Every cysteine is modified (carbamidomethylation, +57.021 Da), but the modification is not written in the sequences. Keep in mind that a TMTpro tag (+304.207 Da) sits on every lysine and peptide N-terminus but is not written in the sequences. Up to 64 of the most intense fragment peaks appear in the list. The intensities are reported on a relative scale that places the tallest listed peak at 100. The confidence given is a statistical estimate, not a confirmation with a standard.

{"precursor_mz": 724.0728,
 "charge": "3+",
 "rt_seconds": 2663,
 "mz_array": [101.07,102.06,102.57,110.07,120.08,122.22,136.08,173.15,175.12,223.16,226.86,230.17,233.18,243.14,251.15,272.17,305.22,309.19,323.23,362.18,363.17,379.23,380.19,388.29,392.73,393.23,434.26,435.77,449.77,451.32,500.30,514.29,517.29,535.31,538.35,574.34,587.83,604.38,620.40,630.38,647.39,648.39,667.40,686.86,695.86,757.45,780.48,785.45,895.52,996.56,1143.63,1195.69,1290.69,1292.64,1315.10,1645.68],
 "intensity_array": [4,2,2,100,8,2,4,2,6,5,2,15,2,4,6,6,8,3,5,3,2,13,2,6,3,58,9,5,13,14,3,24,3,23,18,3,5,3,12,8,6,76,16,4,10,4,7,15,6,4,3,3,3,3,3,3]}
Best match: ETLHLEFTDLESK
Certainty: 99%
Runners-up: none
PTMs: only the fixed ones | Molecular formula: C85[13C]14H158N18[15N]4O31 | Precursor error: +7.0 ppm | Matched intensity: 80% | Backbone bonds with an ion: 11 of 12 | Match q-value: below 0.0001 | From protein: Autophagy-related protein 2 homolog B (Atg2b, Q80XK6) | Measured neutral mass: 2169.197 Da | Stretches of unproven order: T8-D9
Interpreted peaks:
102.06  imm. E
110.07  imm. H
120.08  imm. F
223.16  internal LH-CO
243.14  internal LE
251.15  internal LH
305.22  whole tag
362.18  internal HLE-H2O
380.19  internal HLE
393.23  b4(2+)
434.26  b1
449.77  b5(2+)
451.32  y1
514.29  b6(2+)
517.29  b2-H2O
535.31  b2
538.35  y2
587.83  b7(2+)
620.40  a3
630.38  b3-H2O
648.39  b3
667.40  y3
686.86  b9-H2O(2+)
695.86  b9(2+)
757.45  a4
780.48  y4
785.45  b4
996.56  y6
1143.63  y7

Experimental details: The sample comes from Mus musculus. Recorded for this sample: material: medial prefrontal cortex. Proteins were digested with trypsin. MS/MS acquired on Orbitrap Fusion Lumos.